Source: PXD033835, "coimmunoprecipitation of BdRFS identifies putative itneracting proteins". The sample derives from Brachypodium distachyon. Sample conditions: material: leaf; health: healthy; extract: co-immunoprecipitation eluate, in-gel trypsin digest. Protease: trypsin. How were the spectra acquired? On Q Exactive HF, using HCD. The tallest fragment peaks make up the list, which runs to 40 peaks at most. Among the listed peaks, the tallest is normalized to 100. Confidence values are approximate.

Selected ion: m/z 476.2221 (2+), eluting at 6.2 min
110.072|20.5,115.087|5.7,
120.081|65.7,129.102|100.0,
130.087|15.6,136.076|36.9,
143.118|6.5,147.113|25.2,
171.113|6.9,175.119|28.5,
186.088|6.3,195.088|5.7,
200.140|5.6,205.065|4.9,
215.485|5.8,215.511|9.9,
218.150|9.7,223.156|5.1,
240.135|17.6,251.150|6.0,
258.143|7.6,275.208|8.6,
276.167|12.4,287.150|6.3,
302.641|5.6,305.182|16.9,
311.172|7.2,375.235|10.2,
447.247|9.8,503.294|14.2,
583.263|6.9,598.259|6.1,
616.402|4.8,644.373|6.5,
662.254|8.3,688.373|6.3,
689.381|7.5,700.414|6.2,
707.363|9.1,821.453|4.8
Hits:
- [-17.0265]-QKEC[+57.0215]FTR (prob. 0.98)
PTMs: cyclisation to pyroglutamate on the N-terminus and carbamidomethylation on C4; Elemental formula: C40H62N12O13S; Error: +1.7 ppm; Bonds covered: 4 of 6; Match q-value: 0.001; Source protein: Aminopeptidase P N-terminal domain-containing protein (LOC100835136, A0A0Q3HCZ3); Location: 529-535; Species: Brachypodium distachyon; Observed mass: 950.430 Da; Order not fixed by the main ion series: Q1-K2, C4-F5
Assigned peaks:
110.072|20.5 = none,115.087|5.7 = none,
120.081|65.7 = imm F,129.102|100.0 = none,
130.087|15.6 = none,136.076|36.9 = none,
143.118|6.5 = none,147.113|25.2 = none,
171.113|6.9 = none,175.119|28.5 = y1+,
186.088|6.3 = none,195.088|5.7 = none,
200.140|5.6 = none,205.065|4.9 = none,
215.485|5.8 = none,215.511|9.9 = none,
218.150|9.7 = none,223.156|5.1 = none,
240.135|17.6 = b2+,251.150|6.0 = none,
258.143|7.6 = none,275.208|8.6 = none,
276.167|12.4 = y2+,287.150|6.3 = none,
302.641|5.6 = none,305.182|16.9 = none,
311.172|7.2 = none,375.235|10.2 = none,
447.247|9.8 = none,503.294|14.2 = none,
583.263|6.9 = y4+,598.259|6.1 = none,
616.402|4.8 = none,644.373|6.5 = none,
662.254|8.3 = none,688.373|6.3 = none,
689.381|7.5 = none,700.414|6.2 = none,
707.363|9.1 = none,821.453|4.8 = none